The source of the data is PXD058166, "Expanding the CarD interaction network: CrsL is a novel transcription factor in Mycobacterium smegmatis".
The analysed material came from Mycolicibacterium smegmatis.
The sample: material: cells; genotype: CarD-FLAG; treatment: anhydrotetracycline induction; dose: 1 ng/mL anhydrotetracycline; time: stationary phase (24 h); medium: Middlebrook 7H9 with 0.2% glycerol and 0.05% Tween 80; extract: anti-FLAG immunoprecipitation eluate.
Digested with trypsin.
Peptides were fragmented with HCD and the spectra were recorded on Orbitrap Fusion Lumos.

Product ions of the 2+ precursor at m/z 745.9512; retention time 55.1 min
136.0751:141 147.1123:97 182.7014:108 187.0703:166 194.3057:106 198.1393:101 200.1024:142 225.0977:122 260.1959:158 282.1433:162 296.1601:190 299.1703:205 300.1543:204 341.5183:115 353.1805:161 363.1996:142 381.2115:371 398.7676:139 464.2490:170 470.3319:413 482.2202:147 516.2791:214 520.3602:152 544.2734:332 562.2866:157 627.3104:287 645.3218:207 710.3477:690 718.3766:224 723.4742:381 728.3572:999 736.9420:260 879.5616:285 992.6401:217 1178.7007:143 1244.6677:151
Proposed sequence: QALGELGVGPVPILK
How sure: 99%
Elemental formula: C69H119N17O19 | Calculated monoisotopic mass: 1489.8868 Da | Precursor error: +0.7 ppm | Intensity explained: 36% | Backbone bonds with an ion: 8 of 14 | Protein's organism: Mycolicibacterium smegmatis | Measured neutral mass: 1489.888 Da | Order not shown by the fragments: Q1-A2, G4-E5, G7-V8, G9-V11, P12-I13
Ions assigned: y1 = 147.11; b2 = 200.10; y2 = 260.20; LGE-18 internal = 282.14; b3-17 = 296.16; LGE internal = 300.15; b4-17 = 353.18; y4 = 470.33; b5-17 = 482.22; y7 = 723.47; parent-18^2 = 736.94; y9 = 879.56; y10 = 992.64; y12 = 1178.70